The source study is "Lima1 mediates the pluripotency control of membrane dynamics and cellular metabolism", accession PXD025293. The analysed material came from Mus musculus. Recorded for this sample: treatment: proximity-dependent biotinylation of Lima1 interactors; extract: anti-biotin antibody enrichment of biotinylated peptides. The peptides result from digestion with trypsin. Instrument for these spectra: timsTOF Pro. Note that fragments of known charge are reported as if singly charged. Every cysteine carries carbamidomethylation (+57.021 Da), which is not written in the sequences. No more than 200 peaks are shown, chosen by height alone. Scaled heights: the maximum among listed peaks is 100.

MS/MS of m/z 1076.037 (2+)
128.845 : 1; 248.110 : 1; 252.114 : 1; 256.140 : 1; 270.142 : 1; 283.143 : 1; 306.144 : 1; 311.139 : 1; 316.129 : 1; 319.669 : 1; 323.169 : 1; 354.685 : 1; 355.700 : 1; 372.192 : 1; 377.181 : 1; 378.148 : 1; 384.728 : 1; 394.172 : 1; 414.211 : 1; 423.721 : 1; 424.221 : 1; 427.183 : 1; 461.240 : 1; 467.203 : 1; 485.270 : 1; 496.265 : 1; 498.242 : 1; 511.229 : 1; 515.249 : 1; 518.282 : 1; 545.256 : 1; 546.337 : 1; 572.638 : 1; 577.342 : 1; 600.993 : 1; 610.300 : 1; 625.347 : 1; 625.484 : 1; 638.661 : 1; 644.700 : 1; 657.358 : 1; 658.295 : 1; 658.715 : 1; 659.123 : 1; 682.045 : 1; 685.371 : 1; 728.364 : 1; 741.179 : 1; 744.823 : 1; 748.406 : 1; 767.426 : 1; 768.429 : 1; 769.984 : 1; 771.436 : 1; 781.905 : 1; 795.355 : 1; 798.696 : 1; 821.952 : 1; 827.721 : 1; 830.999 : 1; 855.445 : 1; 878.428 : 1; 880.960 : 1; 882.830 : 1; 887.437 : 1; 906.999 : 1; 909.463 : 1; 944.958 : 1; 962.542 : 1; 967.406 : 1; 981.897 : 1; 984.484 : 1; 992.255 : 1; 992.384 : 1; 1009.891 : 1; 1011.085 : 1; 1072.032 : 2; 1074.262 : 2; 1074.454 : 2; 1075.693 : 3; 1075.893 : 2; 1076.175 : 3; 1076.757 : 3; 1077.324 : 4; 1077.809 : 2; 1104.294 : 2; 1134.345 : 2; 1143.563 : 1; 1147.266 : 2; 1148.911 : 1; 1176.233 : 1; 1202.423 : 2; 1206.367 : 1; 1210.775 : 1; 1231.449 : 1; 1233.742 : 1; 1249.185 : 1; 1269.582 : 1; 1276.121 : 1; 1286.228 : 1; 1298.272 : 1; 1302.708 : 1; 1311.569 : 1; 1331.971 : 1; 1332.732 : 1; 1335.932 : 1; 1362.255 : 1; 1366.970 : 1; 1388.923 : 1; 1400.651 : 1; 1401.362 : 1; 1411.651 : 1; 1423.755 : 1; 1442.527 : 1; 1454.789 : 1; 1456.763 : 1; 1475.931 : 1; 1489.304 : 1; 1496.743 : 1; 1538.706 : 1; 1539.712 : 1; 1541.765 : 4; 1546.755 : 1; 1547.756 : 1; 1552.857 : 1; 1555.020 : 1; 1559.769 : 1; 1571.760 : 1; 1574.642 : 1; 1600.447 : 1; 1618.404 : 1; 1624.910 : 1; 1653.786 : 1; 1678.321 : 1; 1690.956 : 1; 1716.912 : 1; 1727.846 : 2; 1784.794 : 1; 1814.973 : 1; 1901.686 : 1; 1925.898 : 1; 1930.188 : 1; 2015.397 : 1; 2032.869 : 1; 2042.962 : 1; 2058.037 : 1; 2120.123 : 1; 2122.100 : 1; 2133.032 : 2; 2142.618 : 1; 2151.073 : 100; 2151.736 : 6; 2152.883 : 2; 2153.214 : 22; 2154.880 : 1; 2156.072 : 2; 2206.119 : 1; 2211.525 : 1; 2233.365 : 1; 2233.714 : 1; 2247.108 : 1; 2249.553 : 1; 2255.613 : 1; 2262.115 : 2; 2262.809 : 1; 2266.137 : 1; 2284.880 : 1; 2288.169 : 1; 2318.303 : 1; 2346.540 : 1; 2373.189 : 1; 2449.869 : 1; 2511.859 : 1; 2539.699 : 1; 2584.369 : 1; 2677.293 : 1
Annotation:
- prec, 2151.07
- y13, 1541.77
- y14, 1727.85
- b3, 424.22
- y4, 511.23
- y6, 795.36
- b2, 311.14
- b4, 610.30
- y5, 658.30
- a2, 283.14
Call: YFLWPLQHGTLHFCGFK
How sure: low, 60%
Observed mass: 2150.059 Da